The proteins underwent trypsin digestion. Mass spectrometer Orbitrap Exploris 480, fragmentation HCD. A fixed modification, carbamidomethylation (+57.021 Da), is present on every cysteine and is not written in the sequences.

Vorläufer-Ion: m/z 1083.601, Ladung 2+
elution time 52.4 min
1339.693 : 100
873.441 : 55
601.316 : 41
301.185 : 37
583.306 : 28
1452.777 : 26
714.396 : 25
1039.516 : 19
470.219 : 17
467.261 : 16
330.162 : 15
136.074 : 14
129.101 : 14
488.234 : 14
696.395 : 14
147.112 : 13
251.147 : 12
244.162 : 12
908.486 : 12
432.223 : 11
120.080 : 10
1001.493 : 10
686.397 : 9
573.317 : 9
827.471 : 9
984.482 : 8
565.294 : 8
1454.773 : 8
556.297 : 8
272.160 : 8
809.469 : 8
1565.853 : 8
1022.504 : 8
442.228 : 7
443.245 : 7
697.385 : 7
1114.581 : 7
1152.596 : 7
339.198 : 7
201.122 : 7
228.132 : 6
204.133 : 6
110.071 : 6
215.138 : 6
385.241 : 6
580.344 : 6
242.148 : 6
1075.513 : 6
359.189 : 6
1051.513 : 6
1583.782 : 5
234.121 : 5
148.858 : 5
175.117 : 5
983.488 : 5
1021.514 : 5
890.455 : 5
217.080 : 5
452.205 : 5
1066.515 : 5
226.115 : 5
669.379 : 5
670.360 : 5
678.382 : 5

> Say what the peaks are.
y1 at 147.112, y2 at 204.133, y3 at 301.185, y4 at 432.223, y9 at 873.441, y10 at 1001.493, y11 at 1114.581, y13 at 1339.693, y13++ at 670.360, y14 at 1452.777, y15 at 1565.853, b3 at 272.160, b4 at 359.189, b5 at 488.234, b6 at 601.316, b7 at 714.396, b8 at 827.471, y1-H2O at 129.101, y10-H2O at 983.488, y10-NH3 at 984.482, b5-H2O at 470.219, b6-H2O at 583.306, b7-H2O at 696.395, b8-H2O at 809.469, a3 at 244.162, a6 at 573.317, internal LS at 201.122, internal SE at 217.080, internal PQ at 226.115, internal QL at 242.148, internal LSE at 330.162, internal LPQ at 339.198, internal PGSSI at 442.228, internal LSEL at 443.245, internal PQLQ at 467.261

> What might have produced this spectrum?
TGLSELILPQLQPGSSIMPGK 99%

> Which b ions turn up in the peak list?
b3, b4, b5, b6, b7 and b8.